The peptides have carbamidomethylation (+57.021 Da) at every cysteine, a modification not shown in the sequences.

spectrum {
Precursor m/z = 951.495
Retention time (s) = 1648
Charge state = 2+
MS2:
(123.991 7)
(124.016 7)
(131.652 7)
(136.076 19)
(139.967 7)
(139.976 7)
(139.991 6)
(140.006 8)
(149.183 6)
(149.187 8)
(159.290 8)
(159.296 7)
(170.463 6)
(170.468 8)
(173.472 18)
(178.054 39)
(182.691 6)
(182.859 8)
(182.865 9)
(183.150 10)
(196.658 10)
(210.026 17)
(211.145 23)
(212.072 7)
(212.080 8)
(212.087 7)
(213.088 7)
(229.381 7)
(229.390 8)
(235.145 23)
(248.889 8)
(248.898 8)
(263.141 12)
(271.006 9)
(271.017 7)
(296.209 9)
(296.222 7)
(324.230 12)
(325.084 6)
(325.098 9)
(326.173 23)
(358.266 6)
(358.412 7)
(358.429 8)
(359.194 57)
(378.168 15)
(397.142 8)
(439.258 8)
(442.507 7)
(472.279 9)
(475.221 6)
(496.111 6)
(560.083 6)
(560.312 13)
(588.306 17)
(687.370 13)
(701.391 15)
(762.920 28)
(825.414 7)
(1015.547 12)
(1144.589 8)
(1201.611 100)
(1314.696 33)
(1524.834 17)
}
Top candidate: YVDPLIGENTINTLPDK (0.99)
Modifications: none
Calculated mass: 1900.9782 Da
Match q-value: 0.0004
From protein: Transaldolase (talA, Q1Q775)
Taxon: Kuenenia stuttgartiensis
Neutral mass: 1900.975 Da
Fragment matches:
| m/z | ion |
|---|---|
| 136.076 | imm(Y) |
| 183.150 | internal PL-CO |
| 211.145 | internal PL |
| 213.088 | internal DP |
| 235.145 | a2 |
| 263.141 | b2 |
| 324.230 | internal PLI |
| 326.173 | internal DPL |
| 359.194 | y3 |
| 378.168 | b3 |
| 439.258 | internal DPLI |
| 472.279 | y4 |
| 475.221 | b4 |
| 560.312 | a5 |
| 588.306 | b5 |
| 687.370 | y6 |
| 701.391 | b6 |
| 762.920 | y14++ |
| 1015.547 | y9 |
| 1144.589 | y10 |
| 1201.611 | y11 |
| 1314.696 | y12 |
| 1524.834 | y14 |

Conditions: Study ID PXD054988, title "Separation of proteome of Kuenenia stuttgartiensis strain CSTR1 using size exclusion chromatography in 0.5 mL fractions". The biological source of the sample is Candidatus Kuenenia stuttgartensis. Recorded for this sample: run type: fraction series; strain: CSTR1; material: cell extract; extract: size exclusion fraction F18 (0.5 mL); fraction: F18. enzyme=trypsin. MS2 spectra: HCD, acquired on Orbitrap Fusion.